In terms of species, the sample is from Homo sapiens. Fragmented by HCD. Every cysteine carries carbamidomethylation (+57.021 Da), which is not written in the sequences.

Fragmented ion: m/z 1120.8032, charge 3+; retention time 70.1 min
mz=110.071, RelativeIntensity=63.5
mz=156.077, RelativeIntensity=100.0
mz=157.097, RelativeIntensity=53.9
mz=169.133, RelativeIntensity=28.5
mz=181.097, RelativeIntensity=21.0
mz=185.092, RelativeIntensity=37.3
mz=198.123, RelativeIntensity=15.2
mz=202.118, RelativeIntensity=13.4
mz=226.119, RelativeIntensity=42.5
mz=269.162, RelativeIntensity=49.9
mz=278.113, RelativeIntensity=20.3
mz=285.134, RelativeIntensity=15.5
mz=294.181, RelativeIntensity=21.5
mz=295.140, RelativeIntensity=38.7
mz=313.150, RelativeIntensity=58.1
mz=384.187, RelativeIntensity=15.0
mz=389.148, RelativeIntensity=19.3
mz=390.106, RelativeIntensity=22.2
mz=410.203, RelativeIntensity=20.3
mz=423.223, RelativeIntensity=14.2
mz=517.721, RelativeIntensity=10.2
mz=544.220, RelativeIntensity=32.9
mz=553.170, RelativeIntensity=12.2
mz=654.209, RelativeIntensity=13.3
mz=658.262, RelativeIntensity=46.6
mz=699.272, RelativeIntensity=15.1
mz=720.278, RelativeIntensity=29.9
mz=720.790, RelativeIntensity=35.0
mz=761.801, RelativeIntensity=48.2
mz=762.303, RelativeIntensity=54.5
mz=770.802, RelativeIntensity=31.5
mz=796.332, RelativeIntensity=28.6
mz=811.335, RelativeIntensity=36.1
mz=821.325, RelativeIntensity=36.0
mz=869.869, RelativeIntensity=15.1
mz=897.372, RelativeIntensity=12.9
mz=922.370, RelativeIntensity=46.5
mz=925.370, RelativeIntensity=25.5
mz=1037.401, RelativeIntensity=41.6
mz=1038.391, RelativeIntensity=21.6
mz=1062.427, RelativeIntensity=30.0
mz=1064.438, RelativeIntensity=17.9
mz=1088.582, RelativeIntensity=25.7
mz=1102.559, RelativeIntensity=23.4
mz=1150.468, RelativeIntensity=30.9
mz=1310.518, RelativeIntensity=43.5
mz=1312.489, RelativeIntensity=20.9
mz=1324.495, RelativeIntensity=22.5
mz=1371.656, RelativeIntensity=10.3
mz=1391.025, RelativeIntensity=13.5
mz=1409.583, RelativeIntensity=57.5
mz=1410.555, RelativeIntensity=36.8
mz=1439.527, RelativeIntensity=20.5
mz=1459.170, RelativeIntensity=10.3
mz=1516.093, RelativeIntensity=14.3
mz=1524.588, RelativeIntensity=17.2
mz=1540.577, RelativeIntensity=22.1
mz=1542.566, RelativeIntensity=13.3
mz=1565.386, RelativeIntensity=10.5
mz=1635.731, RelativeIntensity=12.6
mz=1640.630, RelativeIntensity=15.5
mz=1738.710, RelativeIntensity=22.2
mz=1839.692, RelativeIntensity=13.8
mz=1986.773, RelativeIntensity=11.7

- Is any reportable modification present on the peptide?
  No, none to report.

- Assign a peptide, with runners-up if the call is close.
  1. SPQPPVEEEDEHFDDTVVCLDTYNCDLH [near certain, 99%]

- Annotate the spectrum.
  110.071 -> immonium H, 156.077 -> y1+, 157.097 -> a2+, 185.092 -> b2+, 198.123 -> internal PQ-CO, 226.119 -> internal PQ, 269.162 -> y2+, 278.113 -> internal YN, 285.134 -> internal HF, 294.181 -> internal PPV, 295.140 -> b3-H2O+, 313.150 -> b3+, 384.187 -> y3+, 389.148 -> internal CLD, 390.106 -> internal NCD, 410.203 -> b4+, 423.223 -> internal PPVE, 544.220 -> y4+, 553.170 -> internal YNCD, 658.262 -> y5+, 821.325 -> y6+, 922.370 -> y7+, 1037.401 -> y8+, 1310.518 -> y10+, 1409.583 -> y11+

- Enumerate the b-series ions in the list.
  b2, b3 and b4.